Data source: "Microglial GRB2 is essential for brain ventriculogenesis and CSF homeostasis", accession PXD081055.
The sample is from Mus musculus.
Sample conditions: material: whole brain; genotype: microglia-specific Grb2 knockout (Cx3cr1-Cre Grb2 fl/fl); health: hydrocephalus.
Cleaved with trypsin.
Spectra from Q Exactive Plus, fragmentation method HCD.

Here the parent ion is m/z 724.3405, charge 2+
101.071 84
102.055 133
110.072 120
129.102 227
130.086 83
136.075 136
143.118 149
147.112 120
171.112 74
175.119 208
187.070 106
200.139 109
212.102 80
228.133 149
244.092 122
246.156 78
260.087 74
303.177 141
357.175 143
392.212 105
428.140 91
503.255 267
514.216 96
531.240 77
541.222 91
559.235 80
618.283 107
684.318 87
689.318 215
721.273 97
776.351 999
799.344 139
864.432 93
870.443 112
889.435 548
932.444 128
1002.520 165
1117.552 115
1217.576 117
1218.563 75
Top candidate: ADGSDLISADAEQR
Confidence: 0.90
Mods: none
Theoretical neutral mass: 1446.6587 Da
Backbone bonds with an ion: 11 of 13
Taxon: Mus musculus
Measured neutral mass: 1446.666 Da
Ions assigned:
mz,ion
175.119,y1
303.177,y2
503.255,y4
618.283,y5
689.318,y6
776.351,y7
889.435,y8
1002.520,y9
1117.552,y10
187.070,b2
244.092,b3
559.235,b6
428.140,b5-H2O
541.222,b6-H2O
531.240,a6
260.087,internal DGS
101.071,Imm-Q
102.055,Imm-E